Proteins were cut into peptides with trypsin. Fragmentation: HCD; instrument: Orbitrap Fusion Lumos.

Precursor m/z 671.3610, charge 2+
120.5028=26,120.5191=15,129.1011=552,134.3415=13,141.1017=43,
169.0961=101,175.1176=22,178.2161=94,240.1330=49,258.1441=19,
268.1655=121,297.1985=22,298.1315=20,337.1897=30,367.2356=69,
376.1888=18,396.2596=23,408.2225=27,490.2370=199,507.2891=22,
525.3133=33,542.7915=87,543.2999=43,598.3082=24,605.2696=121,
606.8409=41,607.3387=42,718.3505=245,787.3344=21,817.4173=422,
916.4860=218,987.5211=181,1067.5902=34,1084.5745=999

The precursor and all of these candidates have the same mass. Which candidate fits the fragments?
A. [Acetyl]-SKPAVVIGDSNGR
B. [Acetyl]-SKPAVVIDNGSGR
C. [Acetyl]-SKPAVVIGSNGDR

Option B.

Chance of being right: 0.98
Assignments:
mz,ion
1084.5745,y11
817.4173,y8
718.3505,y7
916.4860,y9
490.2370,y5
987.5211,y10
268.1655,internal PAV
605.2696,y6
169.0961,internal PA
542.7915,y11 2+
367.2356,internal PAVV
240.1330,b2-H2O
141.1017,internal PA-CO
607.3387,b6-NH3
606.8409,y12 2+
525.3133,b5
337.1897,b3-H2O
408.2225,b4-H2O
396.2596,internal KPAV
507.2891,b5-H2O
175.1176,y1
258.1441,b2
376.1888,y4